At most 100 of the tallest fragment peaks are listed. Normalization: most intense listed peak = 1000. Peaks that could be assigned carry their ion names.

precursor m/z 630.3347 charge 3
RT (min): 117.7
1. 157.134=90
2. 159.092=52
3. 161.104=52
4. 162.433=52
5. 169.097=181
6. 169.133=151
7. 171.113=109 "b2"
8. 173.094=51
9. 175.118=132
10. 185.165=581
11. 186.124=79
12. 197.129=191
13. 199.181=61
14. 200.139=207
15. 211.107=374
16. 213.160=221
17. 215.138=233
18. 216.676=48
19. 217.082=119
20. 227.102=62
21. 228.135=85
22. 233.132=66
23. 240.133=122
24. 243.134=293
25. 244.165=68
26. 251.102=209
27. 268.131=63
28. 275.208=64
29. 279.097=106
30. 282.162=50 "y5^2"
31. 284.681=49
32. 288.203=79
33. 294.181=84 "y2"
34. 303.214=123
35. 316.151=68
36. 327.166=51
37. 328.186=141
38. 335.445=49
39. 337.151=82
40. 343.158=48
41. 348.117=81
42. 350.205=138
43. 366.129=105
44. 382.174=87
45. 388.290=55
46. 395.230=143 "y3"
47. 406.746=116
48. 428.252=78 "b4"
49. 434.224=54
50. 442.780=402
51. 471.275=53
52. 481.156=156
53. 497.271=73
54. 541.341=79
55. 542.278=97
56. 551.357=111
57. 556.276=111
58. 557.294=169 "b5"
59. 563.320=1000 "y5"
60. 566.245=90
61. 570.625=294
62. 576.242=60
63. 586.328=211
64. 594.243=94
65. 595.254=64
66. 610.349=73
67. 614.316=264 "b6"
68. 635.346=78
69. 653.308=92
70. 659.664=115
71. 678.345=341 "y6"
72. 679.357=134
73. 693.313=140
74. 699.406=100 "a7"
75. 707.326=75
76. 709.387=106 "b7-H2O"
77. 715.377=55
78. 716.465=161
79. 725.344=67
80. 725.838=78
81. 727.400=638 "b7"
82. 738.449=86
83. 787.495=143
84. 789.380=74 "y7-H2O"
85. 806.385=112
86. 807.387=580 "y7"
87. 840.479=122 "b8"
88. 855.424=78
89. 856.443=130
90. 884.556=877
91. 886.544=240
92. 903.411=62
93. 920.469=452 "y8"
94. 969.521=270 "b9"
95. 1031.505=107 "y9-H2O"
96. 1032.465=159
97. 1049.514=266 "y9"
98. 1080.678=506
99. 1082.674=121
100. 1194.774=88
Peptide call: LGKEEGILELEDPATFK
Chance of being right: 0.99
Also possible: none found
PTMs: none
Elemental formula: C85H137N19O29
Explained intensity: 31%
Protein: DUF507 family protein (aq_1752, O67633)
Protein positions: 19-35
Species: Aquifex aeolicus
Probable co-eluting peptide: IVDYSDLPVPAASGIIKK (3+, m/z 629.36): 213.160 b2 | 275.208 y2 | 328.186 b3 | 388.290 y3 | 693.313 b6 | 716.465 y7 | 884.556 y9 | 1080.678 y11

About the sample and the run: The sample comes from Aquifex aeolicus. enzyme=trypsin. The fragmentation method was HCD, and the measurements were made on Q Exactive.